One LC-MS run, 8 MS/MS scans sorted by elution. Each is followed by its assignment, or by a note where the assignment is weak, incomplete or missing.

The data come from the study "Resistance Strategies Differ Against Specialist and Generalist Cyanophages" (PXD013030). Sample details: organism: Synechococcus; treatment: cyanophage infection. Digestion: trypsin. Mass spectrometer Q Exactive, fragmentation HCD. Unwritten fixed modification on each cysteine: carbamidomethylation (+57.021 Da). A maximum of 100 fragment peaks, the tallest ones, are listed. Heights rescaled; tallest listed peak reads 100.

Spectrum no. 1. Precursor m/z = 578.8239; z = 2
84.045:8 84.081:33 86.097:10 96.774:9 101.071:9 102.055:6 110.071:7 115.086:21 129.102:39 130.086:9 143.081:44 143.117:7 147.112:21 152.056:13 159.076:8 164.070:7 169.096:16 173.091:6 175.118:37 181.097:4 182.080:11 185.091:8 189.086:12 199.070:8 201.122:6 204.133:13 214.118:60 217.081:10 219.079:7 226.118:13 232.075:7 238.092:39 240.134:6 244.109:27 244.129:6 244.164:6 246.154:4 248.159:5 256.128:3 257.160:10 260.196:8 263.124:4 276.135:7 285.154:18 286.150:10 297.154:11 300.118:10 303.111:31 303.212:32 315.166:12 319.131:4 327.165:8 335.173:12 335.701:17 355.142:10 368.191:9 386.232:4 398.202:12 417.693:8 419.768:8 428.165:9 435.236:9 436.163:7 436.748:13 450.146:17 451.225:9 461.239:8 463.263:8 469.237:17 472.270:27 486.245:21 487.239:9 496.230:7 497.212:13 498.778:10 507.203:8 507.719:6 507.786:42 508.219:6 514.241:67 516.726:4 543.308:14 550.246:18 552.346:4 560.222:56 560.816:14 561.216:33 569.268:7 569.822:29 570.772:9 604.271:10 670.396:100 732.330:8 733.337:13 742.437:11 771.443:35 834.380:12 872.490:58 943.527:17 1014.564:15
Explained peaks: {"175.118": "y1 +R", "246.154": "y2 +A", "670.396": "y6", "335.701": "y6 2+", "771.443": "y7 +T", "872.490": "y8 +T", "436.748": "y8 2+", "943.527": "y9 +A", "472.270": "y9 2+", "1014.564": "y10 +A", "507.786": "y10 2+", "543.308": "y11 2+ +A", "143.081": "b2 +AA", "214.118": "b3 +A", "285.154": "b4 +A", "463.263": "y9-H2O 2+", "498.778": "y10-H2O 2+", "368.191": "b5-H2O", "469.237": "b6-H2O", "115.086": "a2", "257.160": "a4", "569.822": "precursor-H2O 2+", "226.118": "int. AAT-H2O", "244.129": "int. AAT", "297.154": "int. PQA", "315.166": "int. AAAT", "327.165": "int. TPQ", "398.202": "int. TPQA", "84.045": "imm(Q-NH3)", "84.081": "imm(K-NH3)", "101.071": "imm(Q)"}
Candidate: AAAATTPQAKAR
Confidence: firm
Bonds covered: 8 of 11; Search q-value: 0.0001

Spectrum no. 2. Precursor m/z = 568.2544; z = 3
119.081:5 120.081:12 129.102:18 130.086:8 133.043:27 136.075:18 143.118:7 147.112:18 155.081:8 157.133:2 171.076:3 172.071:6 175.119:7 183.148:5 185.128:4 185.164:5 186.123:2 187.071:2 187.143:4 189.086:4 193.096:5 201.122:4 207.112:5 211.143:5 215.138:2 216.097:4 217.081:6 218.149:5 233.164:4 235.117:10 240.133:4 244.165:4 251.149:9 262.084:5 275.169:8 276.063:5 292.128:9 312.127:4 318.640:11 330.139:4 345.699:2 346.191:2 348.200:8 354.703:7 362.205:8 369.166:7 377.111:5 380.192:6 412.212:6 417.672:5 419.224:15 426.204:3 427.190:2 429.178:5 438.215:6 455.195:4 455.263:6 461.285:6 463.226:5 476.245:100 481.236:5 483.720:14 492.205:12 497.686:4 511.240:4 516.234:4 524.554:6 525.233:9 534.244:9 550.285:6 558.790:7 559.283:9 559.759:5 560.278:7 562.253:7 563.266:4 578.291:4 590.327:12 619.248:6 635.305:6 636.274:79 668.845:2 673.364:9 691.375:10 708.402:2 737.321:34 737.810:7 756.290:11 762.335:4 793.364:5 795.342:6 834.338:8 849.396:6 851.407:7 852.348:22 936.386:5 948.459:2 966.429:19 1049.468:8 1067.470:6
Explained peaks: {"147.112": "y1 +K", "218.149": "y2 +A", "275.169": "y3 +G", "362.205": "y4 +S", "419.224": "y5 +G", "476.245": "y6 +G", "636.274": "y7 +C", "318.640": "y7 2+", "737.321": "y8 +T", "369.166": "y8 2+", "852.348": "y9 +D", "795.342": "y15 2+", "211.143": "b2 +IP", "348.200": "b3 +H", "461.285": "b4 +L", "590.327": "b5 +E", "691.375": "b6 +T", "346.191": "b6 2+", "851.407": "b7 +C", "426.204": "b7 2+", "966.429": "b8 +D", "483.720": "b8 2+", "1067.470": "b9 +T", "534.244": "b9 2+", "129.102": "y1-H2O", "130.086": "y1-NH3", "201.122": "y2-NH3", "619.248": "y7-NH3", "834.338": "y9-H2O", "417.672": "y9-H2O 2+", "497.686": "y10-H2O 2+", "737.810": "y14-H2O 2+", "673.364": "b6-H2O", "1049.468": "b9-H2O", "525.233": "b9-H2O 2+", "183.148": "a2", "562.253": "precursor-H2O 3+", "189.086": "int. DT-CO", "216.097": "int. SGA", "217.081": "int. DT", "235.117": "int. PH", "251.149": "int. HL", "262.084": "int. TC", "276.063": "int. CD", "377.111": "int. TCD", "380.192": "int. HLE", "481.236": "int. HLET", "578.291": "int. PHLET", "133.043": "imm(C(cam))"}
Candidate: IPHLETCDTCGGSGAK
Confidence: firm
Bonds covered: 15 of 15; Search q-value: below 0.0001

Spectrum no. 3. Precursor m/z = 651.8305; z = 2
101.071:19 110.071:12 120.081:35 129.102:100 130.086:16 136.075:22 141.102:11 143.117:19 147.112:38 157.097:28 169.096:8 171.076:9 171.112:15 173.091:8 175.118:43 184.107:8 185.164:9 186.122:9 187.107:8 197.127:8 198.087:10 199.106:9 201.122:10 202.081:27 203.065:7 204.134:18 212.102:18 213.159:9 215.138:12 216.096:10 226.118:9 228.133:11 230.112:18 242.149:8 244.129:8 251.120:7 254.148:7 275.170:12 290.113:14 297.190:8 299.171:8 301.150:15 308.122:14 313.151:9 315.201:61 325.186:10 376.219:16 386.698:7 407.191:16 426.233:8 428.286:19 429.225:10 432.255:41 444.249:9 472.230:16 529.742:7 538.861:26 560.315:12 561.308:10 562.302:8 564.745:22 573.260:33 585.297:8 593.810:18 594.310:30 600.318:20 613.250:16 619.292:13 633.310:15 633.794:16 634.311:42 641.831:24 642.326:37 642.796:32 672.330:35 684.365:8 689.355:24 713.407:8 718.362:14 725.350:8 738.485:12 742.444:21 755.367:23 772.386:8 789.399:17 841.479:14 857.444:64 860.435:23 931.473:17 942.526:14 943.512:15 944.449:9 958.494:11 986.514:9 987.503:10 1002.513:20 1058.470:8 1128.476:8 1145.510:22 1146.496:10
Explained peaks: {"175.118": "y1 +R", "619.292": "y5", "718.362": "y6 +V", "789.399": "y7 +A", "860.435": "y8 +A", "931.473": "y9 +A", "1002.513": "y10 +A", "202.081": "b2 +SN", "301.150": "b3 +V", "585.297": "b7", "684.365": "b8 +V", "101.071": "imm(Q)"}
Candidate: SNVAAAAVVQGCR
Confidence: good
Bonds covered: 8 of 12; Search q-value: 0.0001

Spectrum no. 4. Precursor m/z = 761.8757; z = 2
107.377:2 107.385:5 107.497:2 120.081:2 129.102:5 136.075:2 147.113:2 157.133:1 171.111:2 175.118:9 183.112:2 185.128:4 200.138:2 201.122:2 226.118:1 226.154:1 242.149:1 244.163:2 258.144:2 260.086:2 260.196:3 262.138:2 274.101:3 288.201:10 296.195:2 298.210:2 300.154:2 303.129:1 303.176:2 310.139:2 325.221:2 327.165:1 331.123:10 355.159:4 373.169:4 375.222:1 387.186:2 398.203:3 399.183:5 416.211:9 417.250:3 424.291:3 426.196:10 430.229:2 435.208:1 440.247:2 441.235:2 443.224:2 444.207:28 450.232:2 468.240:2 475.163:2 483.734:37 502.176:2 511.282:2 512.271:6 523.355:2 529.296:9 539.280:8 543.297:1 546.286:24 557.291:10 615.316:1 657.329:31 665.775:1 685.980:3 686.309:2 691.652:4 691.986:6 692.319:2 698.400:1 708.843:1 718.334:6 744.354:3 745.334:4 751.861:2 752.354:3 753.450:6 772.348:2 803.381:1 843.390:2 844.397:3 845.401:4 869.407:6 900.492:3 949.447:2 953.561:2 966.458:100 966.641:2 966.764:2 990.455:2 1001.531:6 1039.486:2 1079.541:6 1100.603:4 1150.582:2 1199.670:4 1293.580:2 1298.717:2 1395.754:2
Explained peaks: {"175.118": "y1 +R", "303.176": "y2 +Q", "657.329": "y5 +PQE", "772.348": "y6 +D", "869.407": "y7 +P", "435.208": "y7 2+", "966.458": "y8 +P", "483.734": "y8 2+", "1079.541": "y9 +L", "1150.582": "y10 +A", "171.111": "b2 +IG", "258.144": "b3 +S", "373.169": "b4 +D", "444.207": "b5 +A", "557.291": "b6 +L", "355.159": "b4-H2O", "426.196": "b5-H2O", "539.280": "b6-H2O", "416.211": "a5", "529.296": "a6", "157.133": "int. AL-CO", "185.128": "int. AL", "226.118": "int. PQ", "260.086": "int. GSD", "274.101": "int. SDA", "300.154": "int. DAL", "310.139": "int. PPD", "331.123": "int. GSDA", "387.186": "int. SDAL"}
Candidate: IGSDALPPDPQEQR
Confidence: firm
Bonds covered: 10 of 13; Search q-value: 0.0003

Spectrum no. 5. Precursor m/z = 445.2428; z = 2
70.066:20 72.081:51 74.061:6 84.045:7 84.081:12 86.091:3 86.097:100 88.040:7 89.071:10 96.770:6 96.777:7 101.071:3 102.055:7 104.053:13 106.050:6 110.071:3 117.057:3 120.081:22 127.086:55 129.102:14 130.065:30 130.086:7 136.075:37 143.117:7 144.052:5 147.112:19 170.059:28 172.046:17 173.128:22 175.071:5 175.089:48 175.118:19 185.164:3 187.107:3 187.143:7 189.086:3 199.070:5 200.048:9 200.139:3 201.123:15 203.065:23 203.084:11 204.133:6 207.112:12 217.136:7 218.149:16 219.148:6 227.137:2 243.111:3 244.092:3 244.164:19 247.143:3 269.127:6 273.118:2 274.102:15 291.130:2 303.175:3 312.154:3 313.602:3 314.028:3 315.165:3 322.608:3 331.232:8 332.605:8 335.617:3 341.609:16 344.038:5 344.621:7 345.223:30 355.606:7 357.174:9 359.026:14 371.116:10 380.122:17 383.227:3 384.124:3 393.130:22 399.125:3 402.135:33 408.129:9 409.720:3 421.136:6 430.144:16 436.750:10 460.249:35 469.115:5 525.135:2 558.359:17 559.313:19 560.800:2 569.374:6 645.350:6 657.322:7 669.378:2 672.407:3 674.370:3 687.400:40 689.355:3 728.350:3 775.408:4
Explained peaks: {"147.112": "y1 +K", "244.164": "y2 +P", "689.355": "y6", "201.123": "b2 +SI", "315.165": "b3 +N", "129.102": "y1-H2O", "130.086": "y1-NH3", "227.137": "y2-NH3", "173.128": "a2", "70.066": "imm(P)", "84.081": "imm(K-NH3)", "86.097": "imm(L/I)", "120.081": "imm(F)"}
Candidate: SINFPSPK
Confidence: fair

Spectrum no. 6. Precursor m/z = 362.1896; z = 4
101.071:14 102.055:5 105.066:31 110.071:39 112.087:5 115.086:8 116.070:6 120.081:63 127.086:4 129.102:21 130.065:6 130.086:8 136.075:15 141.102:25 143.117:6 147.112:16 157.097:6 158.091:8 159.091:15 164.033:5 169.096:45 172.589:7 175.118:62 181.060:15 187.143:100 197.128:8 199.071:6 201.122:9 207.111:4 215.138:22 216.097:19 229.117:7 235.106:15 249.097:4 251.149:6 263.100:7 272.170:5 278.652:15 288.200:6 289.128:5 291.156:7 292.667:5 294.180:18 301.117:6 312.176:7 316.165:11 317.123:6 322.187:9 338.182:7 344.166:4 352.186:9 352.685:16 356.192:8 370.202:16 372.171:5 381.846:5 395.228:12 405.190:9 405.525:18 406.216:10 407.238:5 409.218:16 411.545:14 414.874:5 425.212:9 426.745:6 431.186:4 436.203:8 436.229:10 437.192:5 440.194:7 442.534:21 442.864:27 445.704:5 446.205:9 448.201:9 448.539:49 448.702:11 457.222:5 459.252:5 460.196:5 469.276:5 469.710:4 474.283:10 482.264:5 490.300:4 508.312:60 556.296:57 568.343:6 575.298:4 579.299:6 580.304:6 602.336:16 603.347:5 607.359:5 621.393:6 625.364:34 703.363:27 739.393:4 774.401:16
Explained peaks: {"175.118": "y1 +R", "474.283": "y3 +IW", "602.336": "y4 +Q", "739.393": "y5 +H", "370.202": "y5 2+", "426.745": "y6 2+ +L", "411.545": "y9 3+ +HDQ", "158.091": "y1-NH3", "344.166": "y2-NH3", "172.589": "y2-NH3 2+", "482.264": "y7-NH3 2+", "101.071": "imm(Q)", "110.071": "imm(H)", "112.087": "imm(R-NH3)", "159.091": "imm(W)"}
Candidate: NVHDQLHQIWR
Confidence: firm
Bonds covered: 6 of 10; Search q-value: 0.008

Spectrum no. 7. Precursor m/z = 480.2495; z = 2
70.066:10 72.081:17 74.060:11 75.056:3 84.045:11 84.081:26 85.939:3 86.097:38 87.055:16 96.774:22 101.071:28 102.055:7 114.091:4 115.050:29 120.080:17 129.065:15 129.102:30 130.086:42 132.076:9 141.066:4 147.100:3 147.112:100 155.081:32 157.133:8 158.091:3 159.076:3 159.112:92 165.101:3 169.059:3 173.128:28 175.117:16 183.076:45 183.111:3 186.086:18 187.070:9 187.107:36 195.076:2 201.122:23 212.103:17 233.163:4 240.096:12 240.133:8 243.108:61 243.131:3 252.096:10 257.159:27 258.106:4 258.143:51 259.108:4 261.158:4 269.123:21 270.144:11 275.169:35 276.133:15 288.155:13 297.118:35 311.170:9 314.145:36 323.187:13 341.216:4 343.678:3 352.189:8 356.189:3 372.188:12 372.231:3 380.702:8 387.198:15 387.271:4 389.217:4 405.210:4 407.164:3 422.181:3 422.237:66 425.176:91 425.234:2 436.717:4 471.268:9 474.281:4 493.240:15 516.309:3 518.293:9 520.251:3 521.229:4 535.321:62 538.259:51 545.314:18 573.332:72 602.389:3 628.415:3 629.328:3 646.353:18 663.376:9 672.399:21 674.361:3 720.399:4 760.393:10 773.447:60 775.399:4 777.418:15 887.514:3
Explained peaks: {"147.112": "y1 +K", "275.169": "y2 +Q", "422.237": "y3 +F", "535.321": "y4 +L", "663.376": "y5 +Q", "720.399": "y6 +G", "777.418": "y7 +G", "389.217": "y7 2+", "183.076": "b2 +[-17.0265]-QA", "240.096": "b3 +G", "297.118": "b4 +G", "425.176": "b5 +Q", "538.259": "b6 +L", "129.102": "y1-H2O", "130.086": "y1-NH3", "257.159": "y2-H2O", "258.143": "y2-NH3", "405.210": "y3-NH3", "518.293": "y4-NH3", "646.353": "y5-NH3", "352.189": "y6-NH3 2+", "760.393": "y7-NH3", "380.702": "y7-NH3 2+", "407.164": "b5-H2O", "520.251": "b6-H2O", "521.229": "b6-NH3", "84.045": "a1", "155.081": "a2", "212.103": "a3", "269.123": "a4", "87.055": "int. GG-CO", "115.050": "int. GG", "129.065": "int. AG", "158.091": "int. GQ-CO", "186.086": "int. GQ", "233.163": "int. LF-CO", "243.108": "int. GGQ", "261.158": "int. LF", "276.133": "int. FQ", "314.145": "int. AGGQ", "356.189": "int. GGQL", "84.081": "imm(K-NH3)", "86.097": "imm(L/I)", "101.071": "imm(Q)", "120.080": "imm(F)"}
Candidate: [-17.0265]-QAGGQLFQK
Confidence: firm
Bonds covered: 7 of 8; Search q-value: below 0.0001
Probably co-isolated: SVTVGELVR (2+, m/z 480.28): y1 175.117, b2 187.107, b3 288.155, y3 387.271, y4 516.309, y5 573.332, y6 672.399, y7 773.447

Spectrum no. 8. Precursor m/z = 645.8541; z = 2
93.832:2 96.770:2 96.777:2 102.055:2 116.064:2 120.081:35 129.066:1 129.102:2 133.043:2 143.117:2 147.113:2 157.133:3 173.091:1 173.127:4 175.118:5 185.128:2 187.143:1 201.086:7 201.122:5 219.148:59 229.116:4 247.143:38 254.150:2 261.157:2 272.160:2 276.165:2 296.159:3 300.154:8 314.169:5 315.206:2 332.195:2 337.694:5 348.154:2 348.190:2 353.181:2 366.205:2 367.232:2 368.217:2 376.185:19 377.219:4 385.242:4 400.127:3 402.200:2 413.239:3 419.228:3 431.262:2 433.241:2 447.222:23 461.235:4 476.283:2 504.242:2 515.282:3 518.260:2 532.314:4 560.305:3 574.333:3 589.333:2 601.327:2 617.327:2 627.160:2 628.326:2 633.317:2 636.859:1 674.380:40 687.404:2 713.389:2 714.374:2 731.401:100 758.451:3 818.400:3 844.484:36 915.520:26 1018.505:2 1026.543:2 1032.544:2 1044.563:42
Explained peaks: {"175.118": "y1 +R", "276.165": "y2 +T", "476.283": "y4 +VT", "674.380": "y6 +PT", "337.694": "y6 2+", "731.401": "y7 +G", "366.205": "y7 2+", "844.484": "y8 +L", "915.520": "y9 +A", "1044.563": "y10 +E", "247.143": "b2 +FV", "376.185": "b3 +E", "447.222": "b4 +A", "560.305": "b5 +L", "617.327": "b6 +G", "714.374": "b7 +P", "713.389": "y7-H2O", "1026.543": "y10-H2O", "219.148": "a2", "348.190": "a3", "419.228": "a4", "532.314": "a5", "589.333": "a6", "157.133": "int. AL-CO", "173.091": "int. EA-CO", "173.127": "int. TV-CO", "185.128": "int. AL", "201.086": "int. EA", "201.122": "int. TV", "229.116": "int. VE", "296.159": "int. EAL-H2O", "300.154": "int. VEA", "314.169": "int. EAL", "413.239": "int. VEAL", "102.055": "imm(E)", "120.081": "imm(F)"}
Candidate: FVEALGPTVTTR
Confidence: firm
Bonds covered: 9 of 11; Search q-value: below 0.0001